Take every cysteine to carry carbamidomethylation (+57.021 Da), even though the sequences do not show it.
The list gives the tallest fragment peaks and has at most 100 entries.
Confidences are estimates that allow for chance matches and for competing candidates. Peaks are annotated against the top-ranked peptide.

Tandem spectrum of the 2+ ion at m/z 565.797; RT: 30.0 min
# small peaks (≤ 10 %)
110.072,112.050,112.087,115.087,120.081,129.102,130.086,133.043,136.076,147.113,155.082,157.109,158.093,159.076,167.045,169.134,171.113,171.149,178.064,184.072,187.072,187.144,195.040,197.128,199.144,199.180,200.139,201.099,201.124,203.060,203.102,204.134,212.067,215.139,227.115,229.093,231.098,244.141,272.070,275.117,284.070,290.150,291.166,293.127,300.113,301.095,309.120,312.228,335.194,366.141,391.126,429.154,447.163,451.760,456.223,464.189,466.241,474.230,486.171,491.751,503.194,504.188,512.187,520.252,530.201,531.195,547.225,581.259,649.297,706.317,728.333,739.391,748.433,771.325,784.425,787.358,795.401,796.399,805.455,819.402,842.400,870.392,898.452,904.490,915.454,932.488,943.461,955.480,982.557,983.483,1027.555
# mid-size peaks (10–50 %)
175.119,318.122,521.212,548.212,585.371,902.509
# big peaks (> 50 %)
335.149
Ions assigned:
- y1, 175.119
- y5, 585.371
- y6, 748.433
- y7, 805.455
- y8, 902.509
- y8^2, 451.760
- b2, 229.093
- y1-H2O, 157.109
- y1-NH3, 158.093
- b2-NH3, 212.067
- b3-NH3, 309.120
- b4-NH3, 366.141
- a2, 201.099
- R-NH3 immonium, 112.087
- Y immonium, 136.076
Likeliest peptide: NNPGYPSLIR
P(correct): 98%
PTMs: none; Molecular formula: C50H79N15O15; Bonds covered: 5 of 9; Protein match: Tripartite motif-containing protein 29 (TRIM29, A0A3Q1MGC2); Position in protein: 569-578; Organism: Bos taurus; Residues the ladder does not order: P6-I9

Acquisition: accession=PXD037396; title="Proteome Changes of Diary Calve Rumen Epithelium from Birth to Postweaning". Sample: Bos taurus. Experimental condition: strain: Holstein; material: rumen epithelium. Protease for the digest: trypsin. Spectra were recorded on Q Exactive HF using HCD fragmentation.